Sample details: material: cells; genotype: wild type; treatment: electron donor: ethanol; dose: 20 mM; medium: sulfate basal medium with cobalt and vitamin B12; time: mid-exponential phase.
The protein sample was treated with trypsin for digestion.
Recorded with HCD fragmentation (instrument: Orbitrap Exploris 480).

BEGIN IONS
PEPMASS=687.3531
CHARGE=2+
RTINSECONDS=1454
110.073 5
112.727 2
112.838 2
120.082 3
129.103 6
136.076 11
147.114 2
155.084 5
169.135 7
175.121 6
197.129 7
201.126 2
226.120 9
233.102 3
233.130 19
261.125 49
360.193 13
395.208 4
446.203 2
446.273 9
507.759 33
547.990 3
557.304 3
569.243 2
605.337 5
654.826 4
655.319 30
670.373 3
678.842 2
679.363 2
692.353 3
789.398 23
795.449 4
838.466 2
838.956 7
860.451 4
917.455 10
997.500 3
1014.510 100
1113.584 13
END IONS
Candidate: YPVPGAPMDVATR
Est. probability: 0.99
Runners-up: -
PTMs: none; Theoretical neutral mass: 1372.6809 Da; Backbone bonds with an ion: 6 of 12; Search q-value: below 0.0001; Residues the ladder does not order: Y1-P2, G5-A6, P7-D9, V10-T12
Fragment annotation: 1014.510 = y10, 261.125 = b2, 507.759 = y10++, 789.398 = y7, 233.130 = a2, 360.193 = b3, 1113.584 = y11, 136.076 = immonium Y, 917.455 = y9, 226.120 = PGA internal, 446.273 = y4, 169.135 = PV-CO internal, 197.129 = PV internal, 175.121 = y1, 155.084 = PG internal, 395.208 = y7++, 569.243 = PGAPMD internal, 678.842 = precursor-NH3++